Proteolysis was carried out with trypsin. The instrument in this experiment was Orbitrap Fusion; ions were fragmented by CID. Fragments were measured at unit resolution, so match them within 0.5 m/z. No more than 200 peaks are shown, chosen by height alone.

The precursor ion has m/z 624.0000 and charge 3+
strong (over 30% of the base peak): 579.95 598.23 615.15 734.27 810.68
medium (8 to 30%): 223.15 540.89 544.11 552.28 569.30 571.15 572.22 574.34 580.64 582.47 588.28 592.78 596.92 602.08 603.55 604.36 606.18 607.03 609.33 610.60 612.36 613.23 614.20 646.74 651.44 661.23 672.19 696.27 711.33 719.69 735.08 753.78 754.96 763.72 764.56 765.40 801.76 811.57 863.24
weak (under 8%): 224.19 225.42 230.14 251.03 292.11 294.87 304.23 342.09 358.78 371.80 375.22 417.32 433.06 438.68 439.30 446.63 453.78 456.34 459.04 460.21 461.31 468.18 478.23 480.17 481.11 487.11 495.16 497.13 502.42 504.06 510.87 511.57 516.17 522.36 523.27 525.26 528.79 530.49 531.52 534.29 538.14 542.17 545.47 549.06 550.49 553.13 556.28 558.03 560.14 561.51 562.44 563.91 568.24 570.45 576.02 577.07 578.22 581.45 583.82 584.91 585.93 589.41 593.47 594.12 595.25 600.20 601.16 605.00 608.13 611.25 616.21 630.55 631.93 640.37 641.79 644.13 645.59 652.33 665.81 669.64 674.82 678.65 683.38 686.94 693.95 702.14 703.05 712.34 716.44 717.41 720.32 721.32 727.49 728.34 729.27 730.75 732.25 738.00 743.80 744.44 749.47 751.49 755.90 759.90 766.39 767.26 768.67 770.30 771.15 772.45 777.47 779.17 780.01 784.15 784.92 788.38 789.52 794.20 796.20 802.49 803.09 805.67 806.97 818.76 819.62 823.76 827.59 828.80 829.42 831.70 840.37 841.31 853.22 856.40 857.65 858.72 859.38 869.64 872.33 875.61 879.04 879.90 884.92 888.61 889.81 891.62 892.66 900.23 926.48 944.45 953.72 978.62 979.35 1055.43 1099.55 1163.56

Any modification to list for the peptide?
No, none to report.

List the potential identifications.
SYNDVKVGDKIEVFEK [near certain]

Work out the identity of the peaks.
522.36 = y4, 651.44 = y5, 582.47 = y10++, 646.74 = y11++, 696.27 = y12++, 753.78 = y13++, 810.68 = y14++, 540.89 = y14+++, 480.17 = b4, 863.24 = b8, 610.60 = b11++, 223.15 = a2, 523.27 = y4 M+1, 652.33 = y5 M+1

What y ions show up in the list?
y4, y5, y10, y11, y12, y13 and y14.